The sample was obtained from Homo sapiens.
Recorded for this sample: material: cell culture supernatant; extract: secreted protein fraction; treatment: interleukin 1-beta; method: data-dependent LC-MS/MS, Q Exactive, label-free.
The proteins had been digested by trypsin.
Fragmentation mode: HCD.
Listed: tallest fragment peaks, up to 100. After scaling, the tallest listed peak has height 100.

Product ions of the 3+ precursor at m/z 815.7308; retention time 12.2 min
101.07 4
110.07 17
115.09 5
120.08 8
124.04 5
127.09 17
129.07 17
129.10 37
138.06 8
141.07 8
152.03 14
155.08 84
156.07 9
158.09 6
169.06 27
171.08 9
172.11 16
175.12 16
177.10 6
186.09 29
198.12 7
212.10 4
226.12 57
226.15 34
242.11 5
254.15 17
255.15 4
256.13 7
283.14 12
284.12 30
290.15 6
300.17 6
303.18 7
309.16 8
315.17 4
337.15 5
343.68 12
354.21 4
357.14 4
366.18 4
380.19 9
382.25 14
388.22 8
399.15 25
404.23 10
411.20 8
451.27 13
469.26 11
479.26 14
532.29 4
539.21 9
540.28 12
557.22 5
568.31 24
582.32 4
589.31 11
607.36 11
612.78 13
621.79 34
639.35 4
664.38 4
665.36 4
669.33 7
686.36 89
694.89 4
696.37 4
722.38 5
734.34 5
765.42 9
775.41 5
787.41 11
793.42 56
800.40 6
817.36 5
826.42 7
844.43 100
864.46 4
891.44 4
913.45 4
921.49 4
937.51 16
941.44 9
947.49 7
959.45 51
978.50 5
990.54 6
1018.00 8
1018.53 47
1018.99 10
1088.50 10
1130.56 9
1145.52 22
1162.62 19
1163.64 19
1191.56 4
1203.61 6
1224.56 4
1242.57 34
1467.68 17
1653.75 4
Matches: {"GQPGAPGVKGEPGAPGEN[Deamidated]GTPGQTGAR": "99%"}
Modifications: deamidation on N18 | Chemical formula: C101H161N33O38 | Calculated monoisotopic mass: 2444.1680 Da | Mass error: +1.0 ppm | Matched intensity: 63% | Neutral mass: 2444.171 Da | Order taken from the database: G1-Q2, G4-A5, P6-K9, G10-E11, P12-A14, G25-A26
Fragment matches: 101.07 Q immonium, 127.09 internal-PG-CO, 129.07 internal-GA, 155.08 internal-PG, 158.09 a2, 169.06 b2-NH3, 175.12 y1, 186.09 b2, 198.12 internal-QP-CO, 226.12 internal-QP, 254.15 internal-PGV, 255.15 a3, 256.13 internal-GTP, 283.14 b3, 284.12 internal-GEP, 303.18 y3, 315.17 internal-KGE, 343.68 y7^2, 380.19 internal-PGAPG, 382.25 internal-PGVK, 399.15 internal-PGEN[Deamidated], 404.23 y4, 411.20 b5, 479.26 internal-PGAPGV, 532.29 y5, 557.22 internal-PGEN[Deamidated]GT, 568.31 internal-PGVKGE, 589.31 y6, 612.78 y13-H2O^2, 621.79 y13^2, 669.33 y7-NH3, 686.36 y7, 734.34 y16^2, 775.41 b9-NH3, 787.41 y8, 826.42 y9-H2O, 844.43 y9, 941.44 y10-H2O, 959.45 y10, 978.50 b11, 1018.00 y22^2, 1088.50 y11, 1130.56 y25^2, 1145.52 y12, 1203.61 b14, 1224.56 y13-H2O, 1242.57 y13, 1467.68 y16, 1653.75 y18